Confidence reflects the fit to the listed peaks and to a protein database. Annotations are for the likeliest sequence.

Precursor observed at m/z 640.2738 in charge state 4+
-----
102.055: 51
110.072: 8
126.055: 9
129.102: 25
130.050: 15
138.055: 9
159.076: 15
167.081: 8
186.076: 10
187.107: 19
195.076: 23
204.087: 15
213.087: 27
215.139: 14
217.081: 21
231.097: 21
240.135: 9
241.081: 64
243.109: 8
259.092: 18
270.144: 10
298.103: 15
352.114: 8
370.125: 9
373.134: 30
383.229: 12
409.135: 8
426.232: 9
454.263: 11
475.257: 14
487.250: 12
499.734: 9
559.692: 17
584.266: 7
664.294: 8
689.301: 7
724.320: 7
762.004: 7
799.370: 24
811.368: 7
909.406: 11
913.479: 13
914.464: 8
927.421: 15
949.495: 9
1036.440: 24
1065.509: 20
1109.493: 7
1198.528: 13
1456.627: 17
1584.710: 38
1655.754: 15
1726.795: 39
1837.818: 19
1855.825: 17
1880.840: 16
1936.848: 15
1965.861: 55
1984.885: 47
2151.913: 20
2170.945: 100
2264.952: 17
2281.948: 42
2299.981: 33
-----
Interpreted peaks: 799.370 [y(7)]; 927.421 [y(8) +Q]; 499.734 [y(9) 2+ +A]; 1198.528 [y(11) +AE]; 664.294 [y(12) 2+ +E]; 1456.627 [y(13) +E]; 1584.710 [y(14) +K]; 1655.754 [y(15) +A]; 1726.795 [y(16) +A]; 1855.825 [y(17) +E]; 1984.885 [y(18) +E]; 2170.945 [y(20) +GE]; 724.320 [y(20) 3+]; 2299.981 [y(21) +E]; 259.092 [b(2) +EE]; 1036.440 [b(19) 2+]; 217.081 [y(2)-H2O]; 909.406 [y(8)-H2O]; 1109.493 [y(10)-H2O]; 1837.818 [y(17)-H2O]; 2281.948 [y(21)-H2O]; 241.081 [b(2)-H2O]; 370.125 [b(3)-H2O]; 102.055 [a(1)]; 231.097 [a(2)]; 110.072 [imm. H]
Plausible peptides:
  EEEGEEEAAKEEAEAQGVRDHES | 99%
Chemical formula: C101H156N30O48 | Explained intensity: 55% | Backbone bonds with an ion: 14 of 22 | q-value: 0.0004

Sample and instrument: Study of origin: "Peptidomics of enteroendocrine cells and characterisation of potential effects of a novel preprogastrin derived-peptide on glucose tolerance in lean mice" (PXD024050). The sample comes from Mus musculus. No enzymatic digestion preceded the measurement of these peptides. Acquisition instrument: Q Exactive.